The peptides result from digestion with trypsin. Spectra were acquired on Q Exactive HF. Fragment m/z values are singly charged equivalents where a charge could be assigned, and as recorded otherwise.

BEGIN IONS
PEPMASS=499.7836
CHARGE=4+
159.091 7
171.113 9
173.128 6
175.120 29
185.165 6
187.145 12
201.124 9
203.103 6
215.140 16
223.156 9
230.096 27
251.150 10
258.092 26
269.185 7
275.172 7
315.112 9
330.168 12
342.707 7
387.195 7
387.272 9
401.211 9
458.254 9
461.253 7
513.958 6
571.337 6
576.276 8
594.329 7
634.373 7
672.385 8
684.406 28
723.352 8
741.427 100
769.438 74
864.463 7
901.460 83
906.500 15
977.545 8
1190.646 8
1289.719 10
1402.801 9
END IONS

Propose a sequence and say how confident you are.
{"LTELHIVNGLHPTLPWR": "99%"}

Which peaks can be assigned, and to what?
159.091 Imm-W
175.120 y(1)+
187.145 a(2)+
215.140 b(2)+
458.254 y(3)+
513.958 y(13)+++
571.337 y(4)+
594.329 b(5)+
672.385 y(5)+
769.438 y(6)+
906.500 y(7)+
977.545 b(9)+
1190.646 y(10)+
1289.719 y(11)+
1402.801 y(12)+

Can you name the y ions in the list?
y1, y3, y4, y5, y6, y7, y10, y11, y12 and y13.